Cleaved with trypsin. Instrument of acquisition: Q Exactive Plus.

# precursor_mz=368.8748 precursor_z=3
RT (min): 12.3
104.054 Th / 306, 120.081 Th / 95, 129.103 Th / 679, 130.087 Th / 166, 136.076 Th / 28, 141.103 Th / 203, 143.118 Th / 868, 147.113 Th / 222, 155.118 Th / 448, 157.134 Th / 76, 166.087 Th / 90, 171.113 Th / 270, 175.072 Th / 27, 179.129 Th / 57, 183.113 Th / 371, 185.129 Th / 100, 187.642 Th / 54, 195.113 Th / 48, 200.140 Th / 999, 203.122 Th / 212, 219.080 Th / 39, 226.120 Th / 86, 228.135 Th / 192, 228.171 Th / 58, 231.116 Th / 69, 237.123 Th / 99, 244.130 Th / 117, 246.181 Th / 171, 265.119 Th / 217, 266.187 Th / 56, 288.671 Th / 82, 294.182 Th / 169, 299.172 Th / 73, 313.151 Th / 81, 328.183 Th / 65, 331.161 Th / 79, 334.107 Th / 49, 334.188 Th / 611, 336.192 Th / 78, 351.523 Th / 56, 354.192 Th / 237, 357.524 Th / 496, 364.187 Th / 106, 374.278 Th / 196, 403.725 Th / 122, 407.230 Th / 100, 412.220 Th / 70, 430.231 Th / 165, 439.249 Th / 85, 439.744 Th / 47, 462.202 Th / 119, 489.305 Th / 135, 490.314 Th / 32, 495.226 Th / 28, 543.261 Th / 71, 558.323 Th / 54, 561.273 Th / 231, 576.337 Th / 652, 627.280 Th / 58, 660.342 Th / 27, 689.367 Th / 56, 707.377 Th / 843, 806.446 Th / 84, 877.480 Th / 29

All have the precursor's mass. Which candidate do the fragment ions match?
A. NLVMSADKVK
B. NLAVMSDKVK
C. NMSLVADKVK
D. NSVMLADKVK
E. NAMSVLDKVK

Best fit: B

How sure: 99%
Ion assignments: {"y1+ +K": 147.113, "y2+ +V": 246.181, "y3+ +K": 374.278, "y3++": 187.642, "y4+ +D": 489.305, "y5+ +S": 576.337, "y5++": 288.671, "y6+ +M": 707.377, "y6++": 354.192, "y7+ +V": 806.446, "y7++": 403.725, "y8+ +A": 877.480, "y8++": 439.249, "b2+ +NL": 228.135, "b3+ +A": 299.172, "y1-H2O+": 129.103, "y1-NH3+": 130.087, "y2-H2O+": 228.171, "y3-NH3++": 179.129, "y5-H2O+": 558.323, "y6-H2O+": 689.367, "a2+": 200.140, "int. AV-CO": 143.118, "int. LA-CO": 157.134, "int. AV": 171.113, "int. LA": 185.129, "int. VM-CO": 203.122, "int. MS": 219.080, "int. VM": 231.116, "int. DK": 244.130, "int. SDK-H2O": 313.151, "int. SDK": 331.161, "int. MSD": 334.107, "int. SDKV": 430.231, "int. MSDK": 462.202, "immonium M": 104.054}